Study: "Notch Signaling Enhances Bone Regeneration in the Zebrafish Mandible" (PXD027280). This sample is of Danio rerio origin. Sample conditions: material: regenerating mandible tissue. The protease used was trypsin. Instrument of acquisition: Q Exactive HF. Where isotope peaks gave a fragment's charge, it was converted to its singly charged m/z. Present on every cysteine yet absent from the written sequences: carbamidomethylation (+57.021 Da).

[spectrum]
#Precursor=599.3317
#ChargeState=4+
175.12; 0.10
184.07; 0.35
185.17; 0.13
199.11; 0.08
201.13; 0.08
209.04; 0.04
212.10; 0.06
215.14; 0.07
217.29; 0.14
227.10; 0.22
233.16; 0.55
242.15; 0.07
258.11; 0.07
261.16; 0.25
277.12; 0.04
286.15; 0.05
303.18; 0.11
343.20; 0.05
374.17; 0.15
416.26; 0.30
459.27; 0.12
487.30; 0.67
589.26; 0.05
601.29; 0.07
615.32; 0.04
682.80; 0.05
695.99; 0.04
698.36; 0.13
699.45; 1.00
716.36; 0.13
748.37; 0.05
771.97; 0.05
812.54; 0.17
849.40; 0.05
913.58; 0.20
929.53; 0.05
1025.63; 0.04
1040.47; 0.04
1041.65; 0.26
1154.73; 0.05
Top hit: FLAGEFTTPEFIQTLVIALQR (99%)
Modifications: none
Elemental formula: C113H176N26O31
Calculated mass: 2393.2995 Da
Mass error: -0.7 ppm
Matched intensity: 75%
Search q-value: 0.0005
Source protein: Vitellogenin 4 precursor (vtg4, A0A8M1NAN4)
Neutral mass: 2393.298 Da
Fragment assignments:
m/z 175.12: y1
m/z 303.18: y2
m/z 416.26: y3
m/z 487.30: y4
m/z 699.45: y6
m/z 812.54: y7
m/z 913.58: y8
m/z 1041.65: y9
m/z 1154.73: y10
m/z 261.16: b2
m/z 286.15: y2-NH3
m/z 748.37: b7-H2O
m/z 233.16: a2
m/z 199.11: internal TP
m/z 215.14: internal TL
m/z 227.10: internal PE
m/z 242.15: internal IQ
m/z 258.11: internal AGE
m/z 277.12: internal EF
m/z 343.20: internal IQT
m/z 374.17: internal PEF
m/z 716.36: internal PEFIQT